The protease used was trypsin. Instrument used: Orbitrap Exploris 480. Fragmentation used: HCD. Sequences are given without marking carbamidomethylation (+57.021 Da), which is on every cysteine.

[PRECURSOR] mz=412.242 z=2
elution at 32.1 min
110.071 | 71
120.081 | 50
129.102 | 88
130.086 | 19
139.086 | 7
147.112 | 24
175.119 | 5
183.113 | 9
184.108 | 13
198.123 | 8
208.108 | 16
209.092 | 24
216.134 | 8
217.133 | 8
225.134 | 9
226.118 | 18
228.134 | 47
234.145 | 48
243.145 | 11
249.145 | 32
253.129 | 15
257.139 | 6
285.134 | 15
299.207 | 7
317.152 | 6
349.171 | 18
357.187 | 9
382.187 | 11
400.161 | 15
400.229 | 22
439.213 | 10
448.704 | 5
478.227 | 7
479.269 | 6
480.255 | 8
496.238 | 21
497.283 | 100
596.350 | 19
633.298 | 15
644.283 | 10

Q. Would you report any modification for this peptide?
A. No reportable modification.

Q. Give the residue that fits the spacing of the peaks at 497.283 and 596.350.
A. The spacing of 99.067 matches valine (V), whose residue mass is 99.068.

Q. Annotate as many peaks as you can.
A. y1 +R (175.119); y4 +PGA (400.229); y5 +P (497.283); y5 2+ (249.145); y6 +V (596.350); b3 +AGV (228.134); y5-NH3 (480.255); internal PGA (226.118)

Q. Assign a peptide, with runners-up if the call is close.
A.
* AGVVPPGAR (confident)

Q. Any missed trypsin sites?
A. Zero missed sites.

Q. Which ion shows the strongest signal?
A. Ion: y5. m/z: 497.283. Corresponds to the last 5 residues (PPGAR), charge 1+.

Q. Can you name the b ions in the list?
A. b3.